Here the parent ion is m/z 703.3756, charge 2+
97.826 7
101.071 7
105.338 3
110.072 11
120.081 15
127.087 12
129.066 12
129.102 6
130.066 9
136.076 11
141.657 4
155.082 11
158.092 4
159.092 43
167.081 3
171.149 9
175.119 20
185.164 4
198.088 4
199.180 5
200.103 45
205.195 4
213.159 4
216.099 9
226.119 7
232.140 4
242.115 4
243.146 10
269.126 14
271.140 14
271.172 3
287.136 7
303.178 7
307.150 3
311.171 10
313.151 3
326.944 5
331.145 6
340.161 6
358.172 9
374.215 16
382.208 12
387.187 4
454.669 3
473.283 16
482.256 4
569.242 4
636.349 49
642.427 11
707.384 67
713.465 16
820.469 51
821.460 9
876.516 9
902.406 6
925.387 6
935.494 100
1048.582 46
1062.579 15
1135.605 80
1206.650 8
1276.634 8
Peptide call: AGAASLDLAYVAAGR
Probability: 99%
Modifications: none; Molecular formula: C61H100N18O20; Theoretical neutral mass: 1404.7361 Da; Error: +0.4 ppm; Matched intensity: 65%; Backbone bonds with an ion: 13 of 14
Peak labels:
* 101.071 = a2+
* 129.066 = b2+
* 136.076 = imm(Y)
* 158.092 = y1-NH3+
* 175.119 = y1+
* 200.103 = b3+
* 232.140 = y2+
* 243.146 = a4+
* 271.140 = b4+
* 287.136 = int GAAS
* 303.178 = y3+
* 340.161 = b5-H2O+
* 358.172 = b5+
* 374.215 = y4+
* 387.187 = int ASLD
* 473.283 = y5+
* 636.349 = y6+
* 707.384 = y7+
* 820.469 = y8+
* 935.494 = y9+
* 1048.582 = y10+
* 1135.605 = y11+
* 1206.650 = y12+

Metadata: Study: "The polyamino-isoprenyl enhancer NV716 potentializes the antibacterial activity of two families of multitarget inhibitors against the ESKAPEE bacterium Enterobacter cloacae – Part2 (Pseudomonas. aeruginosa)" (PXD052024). In terms of species, the sample is from Pseudomonas aeruginosa BWHPSA046. Cleavage enzyme: trypsin. Recorded on Q Exactive Plus. Charge deconvolution was applied to those fragments whose charge was readable.